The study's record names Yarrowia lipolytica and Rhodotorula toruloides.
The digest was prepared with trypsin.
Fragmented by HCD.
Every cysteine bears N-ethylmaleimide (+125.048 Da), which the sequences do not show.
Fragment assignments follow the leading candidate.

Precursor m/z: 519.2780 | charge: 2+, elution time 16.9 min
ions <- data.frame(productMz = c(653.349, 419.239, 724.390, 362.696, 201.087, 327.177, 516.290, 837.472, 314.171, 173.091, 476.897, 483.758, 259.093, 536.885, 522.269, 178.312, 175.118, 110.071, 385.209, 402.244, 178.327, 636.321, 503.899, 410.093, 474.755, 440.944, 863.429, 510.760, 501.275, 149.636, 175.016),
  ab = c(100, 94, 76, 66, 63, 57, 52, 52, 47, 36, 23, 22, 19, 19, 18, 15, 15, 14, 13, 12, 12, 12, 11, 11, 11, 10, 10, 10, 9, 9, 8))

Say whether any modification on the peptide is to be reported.
No, none.

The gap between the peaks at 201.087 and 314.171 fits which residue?
The match is leucine or isoleucine (L/I): gap 113.084, residue mass 113.084.

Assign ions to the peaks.
y1 at 175.118 | y3 at 402.244 | y4 at 516.290 | y5 at 653.349 | y5^2 at 327.177 | y6 at 724.390 | y6^2 at 362.696 | y7 at 837.472 | y7^2 at 419.239 | y8^2 at 483.758 | b2 at 201.087 | b3 at 314.171 | b4 at 385.209 | b5 at 522.269 | b6 at 636.321 | b8 at 863.429 | y8-H2O^2 at 474.755 | a2 at 173.091 | precursor-NH3^2 at 510.760 | H immonium at 110.071

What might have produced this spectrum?
AELAHNNIR
Match confidence: high
Next best: none close

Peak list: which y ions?
y1, y3, y4, y5, y6, y7 and y8.

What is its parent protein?
RHTO0S15e04170g1_1 (RHTO0S_15e04170g, A0A061BDC1, Rhodotorula toruloides), residues 203 to 211 (shared; other genes: 1).

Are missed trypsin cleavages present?
None present.